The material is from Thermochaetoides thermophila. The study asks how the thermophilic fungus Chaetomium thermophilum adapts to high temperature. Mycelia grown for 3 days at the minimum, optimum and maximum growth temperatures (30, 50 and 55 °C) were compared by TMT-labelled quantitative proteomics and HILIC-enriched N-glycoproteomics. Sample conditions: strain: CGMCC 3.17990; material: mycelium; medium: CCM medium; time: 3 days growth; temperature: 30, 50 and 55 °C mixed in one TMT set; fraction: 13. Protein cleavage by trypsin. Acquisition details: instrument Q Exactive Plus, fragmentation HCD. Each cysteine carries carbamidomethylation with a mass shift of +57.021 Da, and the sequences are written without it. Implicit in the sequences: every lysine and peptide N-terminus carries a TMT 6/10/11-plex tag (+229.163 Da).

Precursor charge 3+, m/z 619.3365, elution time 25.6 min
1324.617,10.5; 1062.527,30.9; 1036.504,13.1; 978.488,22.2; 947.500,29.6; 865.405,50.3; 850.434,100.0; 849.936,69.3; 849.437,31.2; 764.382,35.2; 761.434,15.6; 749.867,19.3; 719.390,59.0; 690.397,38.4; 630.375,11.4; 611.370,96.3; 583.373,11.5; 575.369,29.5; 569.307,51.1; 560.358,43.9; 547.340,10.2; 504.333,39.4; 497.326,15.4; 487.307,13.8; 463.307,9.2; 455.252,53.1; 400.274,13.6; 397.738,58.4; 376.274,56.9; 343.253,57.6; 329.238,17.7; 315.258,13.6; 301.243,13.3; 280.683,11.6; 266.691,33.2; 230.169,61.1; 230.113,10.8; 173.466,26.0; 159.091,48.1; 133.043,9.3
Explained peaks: 376.274 = y1+, 266.691 = y2++, 397.738 = y4++, 455.252 = y5++, 569.307 = y7++, 764.382 = y11++, 329.238 = b1+, 400.274 = b2+, 547.340 = b3+, 719.390 = b5+, 947.500 = b7+, 1062.527 = b8+, 1324.617 = b10+, 630.375 = y3-NH3+, 301.243 = a1+, 230.169 = intact tag
Call: VAFGDIDDFN(+0.98)RK
Chance of being right: 0.98
Mods: deamidation on N10 | Matched intensity: 41% | Bonds covered: 8 of 11 | Protein match: Glucanase (CTHT_0031000, G0S477) | Neutral mass: 1854.988 Da